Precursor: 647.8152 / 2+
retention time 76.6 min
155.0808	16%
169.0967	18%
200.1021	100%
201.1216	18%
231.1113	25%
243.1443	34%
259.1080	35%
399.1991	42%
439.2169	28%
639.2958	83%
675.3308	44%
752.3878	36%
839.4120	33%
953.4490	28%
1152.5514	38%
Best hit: AAGAANSLAEYEK (almost certain, 99%)
Molecular formula: C55H87N15O21
Mass error: -3.3 ppm
Matched intensity: 57%
Backbone bonds with an ion: 6 of 12
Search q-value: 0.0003
Neutral mass: 1293.616 Da
Fragment assignments: 200.1021 [b3], 639.2958 [y5], 1152.5514 [y11], 839.4120 [y7], 439.2169 [y3], 953.4490 [y8], 201.1216 [internal SL]

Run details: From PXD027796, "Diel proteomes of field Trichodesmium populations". Sample conditions: organism: Trichodesmium; material: colonies of mixed morphology; setting: open ocean surface, subtropical Atlantic; extract: SDS protein extract, tryptic digest. Digestion of the proteins employed trypsin. The peptides were measured on Q Exactive HF.